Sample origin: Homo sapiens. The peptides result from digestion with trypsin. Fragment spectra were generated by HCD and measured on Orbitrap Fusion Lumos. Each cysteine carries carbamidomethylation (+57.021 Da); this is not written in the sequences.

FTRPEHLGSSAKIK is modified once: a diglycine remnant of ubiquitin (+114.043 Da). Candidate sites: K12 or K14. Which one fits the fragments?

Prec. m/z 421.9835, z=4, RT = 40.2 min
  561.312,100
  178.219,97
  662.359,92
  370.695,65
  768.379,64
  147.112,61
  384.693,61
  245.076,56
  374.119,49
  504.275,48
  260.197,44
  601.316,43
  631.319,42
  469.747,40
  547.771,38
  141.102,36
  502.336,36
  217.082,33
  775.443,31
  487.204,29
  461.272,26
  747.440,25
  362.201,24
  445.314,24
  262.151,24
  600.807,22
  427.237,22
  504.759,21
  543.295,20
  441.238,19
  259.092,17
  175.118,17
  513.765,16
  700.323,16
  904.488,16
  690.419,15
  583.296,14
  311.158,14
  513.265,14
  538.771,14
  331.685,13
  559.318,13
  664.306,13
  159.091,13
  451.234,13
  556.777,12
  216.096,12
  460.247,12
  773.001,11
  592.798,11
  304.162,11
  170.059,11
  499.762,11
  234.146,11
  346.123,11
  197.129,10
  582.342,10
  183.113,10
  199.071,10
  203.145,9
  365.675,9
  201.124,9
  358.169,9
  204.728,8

Site = K12; peptide = FTRPEHLGSSAK(+114.04)IK. The assignment to K12 agrees with y1+ at 147.112 and y2+ at 260.197, while the assignment to K14 does not.

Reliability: secure, 98%
Fragment assignments:
147.112 y1+ +K
260.197 y2+ +I
502.336 y3+ +K(+114.04)
747.440 y6+ +SSA
631.319 b5+
768.379 b6+ +H
384.693 b6++
441.238 b7++ +L
469.747 b8++ +G
513.265 b9++ +S
556.777 b10++ +S
547.771 b10-H2O++
583.296 b11-H2O++
513.765 b9++ isotope